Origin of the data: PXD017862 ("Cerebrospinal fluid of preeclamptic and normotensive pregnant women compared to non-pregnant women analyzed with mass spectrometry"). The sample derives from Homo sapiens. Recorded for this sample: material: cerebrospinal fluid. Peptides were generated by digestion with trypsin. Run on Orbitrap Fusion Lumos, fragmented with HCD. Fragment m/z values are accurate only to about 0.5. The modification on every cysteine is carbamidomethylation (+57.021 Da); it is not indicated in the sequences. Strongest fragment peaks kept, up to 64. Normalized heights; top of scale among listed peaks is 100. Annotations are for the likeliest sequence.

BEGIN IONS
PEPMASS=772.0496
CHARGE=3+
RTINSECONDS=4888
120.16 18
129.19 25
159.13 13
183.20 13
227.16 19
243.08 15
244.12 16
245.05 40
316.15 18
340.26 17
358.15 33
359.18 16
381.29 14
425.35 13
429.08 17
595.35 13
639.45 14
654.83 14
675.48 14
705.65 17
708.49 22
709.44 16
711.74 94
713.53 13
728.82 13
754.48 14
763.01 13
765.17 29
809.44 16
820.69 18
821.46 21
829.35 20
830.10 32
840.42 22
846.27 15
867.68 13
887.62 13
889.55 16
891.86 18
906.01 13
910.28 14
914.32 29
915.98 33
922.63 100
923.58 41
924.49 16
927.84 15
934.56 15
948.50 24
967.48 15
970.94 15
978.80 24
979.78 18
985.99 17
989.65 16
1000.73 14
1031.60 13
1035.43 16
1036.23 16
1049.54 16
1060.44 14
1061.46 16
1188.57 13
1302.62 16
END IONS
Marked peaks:
989.65,y8
1060.44,y9 +A
1188.57,y10 +Q
1302.62,y11 +N
708.49,y12 2+ +L
765.17,y13 2+ +L
829.35,y14 2+ +E
922.63,y15 2+ +W
1035.43,y17 2+ +LI
245.05,b2 +ED
358.15,b3 +L
934.56,b15 2+
129.19,y1-H2O
244.12,y2-H2O
227.16,b2-H2O
120.16,Imm-F
159.13,Imm-W
Possible sequences:
  EDLIWELLNQAQ[+0.9840]EHFGKDK - tentative